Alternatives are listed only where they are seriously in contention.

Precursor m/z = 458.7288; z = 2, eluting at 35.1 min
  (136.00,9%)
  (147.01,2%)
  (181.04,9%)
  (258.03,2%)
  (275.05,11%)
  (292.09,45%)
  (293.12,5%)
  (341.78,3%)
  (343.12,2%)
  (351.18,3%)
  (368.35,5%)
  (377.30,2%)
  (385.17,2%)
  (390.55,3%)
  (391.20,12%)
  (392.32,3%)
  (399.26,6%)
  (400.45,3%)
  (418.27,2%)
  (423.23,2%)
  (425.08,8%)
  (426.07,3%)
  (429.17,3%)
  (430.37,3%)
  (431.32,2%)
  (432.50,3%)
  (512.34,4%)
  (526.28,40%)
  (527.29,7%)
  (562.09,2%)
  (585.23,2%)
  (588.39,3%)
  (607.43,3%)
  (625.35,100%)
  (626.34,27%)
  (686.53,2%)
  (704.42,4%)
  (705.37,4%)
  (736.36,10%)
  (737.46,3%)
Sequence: YQVTYSR (prob. 0.98)
Share of listed intensity explained: 74%; Bond coverage: 4 of 6; Neutral mass: 915.443 Da; Residues the ladder does not order: Y5-R7
Explained peaks:
  (136.00,9%) <n/a>
  (147.01,2%) <n/a>
  (181.04,9%) <n/a>
  (258.03,2%) <n/a>
  (275.05,11%) <b2-NH3>
  (292.09,45%) <b2>
  (293.12,5%) <n/a>
  (341.78,3%) <n/a>
  (343.12,2%) <n/a>
  (351.18,3%) <n/a>
  (368.35,5%) <n/a>
  (377.30,2%) <y6++>
  (385.17,2%) <n/a>
  (390.55,3%) <n/a>
  (391.20,12%) <b3>
  (392.32,3%) <b3 iso1>
  (399.26,6%) <n/a>
  (400.45,3%) <n/a>
  (418.27,2%) <n/a>
  (423.23,2%) <n/a>
  (425.08,8%) <y3>
  (426.07,3%) <y3 iso1>
  (429.17,3%) <n/a>
  (430.37,3%) <n/a>
  (431.32,2%) <n/a>
  (432.50,3%) <n/a>
  (512.34,4%) <n/a>
  (526.28,40%) <y4>
  (527.29,7%) <y4 iso1>
  (562.09,2%) <n/a>
  (585.23,2%) <n/a>
  (588.39,3%) <n/a>
  (607.43,3%) <n/a>
  (625.35,100%) <y5>
  (626.34,27%) <y5 iso1>
  (686.53,2%) <n/a>
  (704.42,4%) <n/a>
  (705.37,4%) <n/a>
  (736.36,10%) <y6-NH3>
  (737.46,3%) <y6-NH3 iso1>

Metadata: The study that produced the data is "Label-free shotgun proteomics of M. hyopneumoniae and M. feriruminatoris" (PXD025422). Species listed for the study: Mesomycoplasma hyopneumoniae 232 and Mycoplasma feriruminatoris. Sample conditions: strain: 232; material: cells; medium: Hayflick medium without glucose with 0.5% sodium pyruvate; time: 48 h growth. The digestion used trypsin. Run on LTQ Orbitrap Velos, fragmented with CID. Fragment tolerance: 0.5 m/z.